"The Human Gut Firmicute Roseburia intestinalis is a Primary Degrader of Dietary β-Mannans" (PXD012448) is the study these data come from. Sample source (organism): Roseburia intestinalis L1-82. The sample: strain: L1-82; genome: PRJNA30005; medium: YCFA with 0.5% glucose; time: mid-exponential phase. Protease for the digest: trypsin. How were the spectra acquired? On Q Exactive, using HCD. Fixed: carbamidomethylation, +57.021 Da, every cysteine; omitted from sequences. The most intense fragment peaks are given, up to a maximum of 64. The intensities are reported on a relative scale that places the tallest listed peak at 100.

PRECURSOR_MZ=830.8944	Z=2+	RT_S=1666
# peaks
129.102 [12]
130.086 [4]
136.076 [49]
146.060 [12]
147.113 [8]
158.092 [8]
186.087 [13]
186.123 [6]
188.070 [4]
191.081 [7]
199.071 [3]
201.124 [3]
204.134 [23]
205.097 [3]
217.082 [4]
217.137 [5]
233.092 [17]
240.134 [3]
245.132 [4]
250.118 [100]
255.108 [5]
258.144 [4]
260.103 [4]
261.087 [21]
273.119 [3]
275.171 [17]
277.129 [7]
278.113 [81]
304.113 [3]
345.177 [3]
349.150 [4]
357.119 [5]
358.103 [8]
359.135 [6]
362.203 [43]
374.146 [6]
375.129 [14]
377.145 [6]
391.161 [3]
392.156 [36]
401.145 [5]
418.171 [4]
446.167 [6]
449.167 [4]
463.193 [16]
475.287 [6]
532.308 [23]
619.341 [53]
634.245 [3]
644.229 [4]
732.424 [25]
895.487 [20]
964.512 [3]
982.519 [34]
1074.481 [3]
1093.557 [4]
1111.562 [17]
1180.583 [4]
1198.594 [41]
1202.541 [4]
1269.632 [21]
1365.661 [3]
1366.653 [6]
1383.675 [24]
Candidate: NYNASESYISGLSAGK (0.99)
Precursor mass error: +0.1 ppm; Matched intensity: 87%; Bond coverage: 14 of 15; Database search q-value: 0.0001; Species: Roseburia intestinalis; Observed mass: 1659.774 Da; Residues whose order the peaks leave open: N1-Y2
Annotation: 129.102 y1-H2O+ | 130.086 y1-NH3+ | 136.076 imm(Y) | 147.113 y1+ | 158.092 int NA-CO | 186.087 int NA | 186.123 y2-H2O+ | 199.071 int SE-H2O | 201.124 int IS | 204.134 y2+ | 217.082 int SE | 250.118 a2+ | 255.108 int NAS-H2O | 258.144 y3-NH3+ | 260.103 b2-H2O+ | 261.087 b2-NH3+ | 273.119 int NAS | 275.171 y3+ | 278.113 b2+ | 304.113 int SES | 345.177 y4-NH3+ | 349.150 int YNA | 362.203 y4+ | 374.146 b3-H2O+ | 375.129 b3-NH3+ | 392.156 b3+ | 446.167 b4-NH3+ | 463.193 b4+ | 475.287 y5+ | 532.308 y6+ | 619.341 y7+ | 732.424 y8+ | 895.487 y9+ | 964.512 y10-H2O+ | 982.519 y10+ | 1093.557 y11-H2O+ | 1111.562 y11+ | 1180.583 y12-H2O+ | 1198.594 y12+ | 1269.632 y13+ | 1365.661 y14-H2O+ | 1366.653 y14-NH3+ | 1383.675 y14+